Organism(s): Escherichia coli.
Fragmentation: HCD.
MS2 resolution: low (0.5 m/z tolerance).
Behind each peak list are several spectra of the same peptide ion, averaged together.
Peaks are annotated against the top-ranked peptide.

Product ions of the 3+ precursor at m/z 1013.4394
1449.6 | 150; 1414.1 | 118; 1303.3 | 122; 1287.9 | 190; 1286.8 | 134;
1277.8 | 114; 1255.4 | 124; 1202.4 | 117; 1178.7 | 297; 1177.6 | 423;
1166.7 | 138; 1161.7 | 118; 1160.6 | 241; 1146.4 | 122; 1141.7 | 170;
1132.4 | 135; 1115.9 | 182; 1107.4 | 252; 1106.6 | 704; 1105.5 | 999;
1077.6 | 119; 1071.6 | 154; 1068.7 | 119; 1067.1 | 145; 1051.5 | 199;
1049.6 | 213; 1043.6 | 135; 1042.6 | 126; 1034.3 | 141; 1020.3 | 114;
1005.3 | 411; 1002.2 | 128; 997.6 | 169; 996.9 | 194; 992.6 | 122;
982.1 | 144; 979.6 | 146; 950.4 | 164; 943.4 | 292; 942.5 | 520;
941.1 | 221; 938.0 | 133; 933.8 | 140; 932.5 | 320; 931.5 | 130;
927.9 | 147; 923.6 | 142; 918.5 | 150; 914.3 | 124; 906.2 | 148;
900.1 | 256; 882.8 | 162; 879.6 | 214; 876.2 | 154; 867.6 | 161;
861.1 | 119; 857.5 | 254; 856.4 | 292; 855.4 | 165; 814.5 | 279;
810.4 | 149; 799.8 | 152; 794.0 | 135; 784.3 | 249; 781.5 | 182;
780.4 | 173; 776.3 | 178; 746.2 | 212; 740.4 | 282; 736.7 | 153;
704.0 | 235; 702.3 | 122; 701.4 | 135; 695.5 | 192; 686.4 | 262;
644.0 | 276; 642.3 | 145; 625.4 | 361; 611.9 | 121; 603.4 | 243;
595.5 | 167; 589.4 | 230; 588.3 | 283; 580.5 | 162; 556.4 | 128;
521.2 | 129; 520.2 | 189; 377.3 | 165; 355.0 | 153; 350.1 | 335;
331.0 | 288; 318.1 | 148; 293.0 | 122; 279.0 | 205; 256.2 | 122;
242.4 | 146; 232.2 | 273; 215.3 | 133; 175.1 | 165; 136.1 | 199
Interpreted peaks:
175.1,y1 +R
232.2,y2 +G
625.4,y5 +FFV
740.4,y6 +D
855.4,y7 +D
942.5,y8 +S
1105.5,y9 +Y
1449.6,y13
279.0,b2 +YD
350.1,b3 +A
520.2,b5 +LG
784.3,b7 +YT
943.4,y8 M+1
1106.6,y9 M+1
Assignment: YDALGYTDM[+15.9949]LPEFGGDTAYSDDFFVGR (very strong, 99%)
Theoretical neutral mass: 3037.2964 Da; Bonds covered: 12 of 26; Stretches of unproven order: Y1-D2, L4-G5, Y6-T7, D8-G14, G15-A18, F23-V25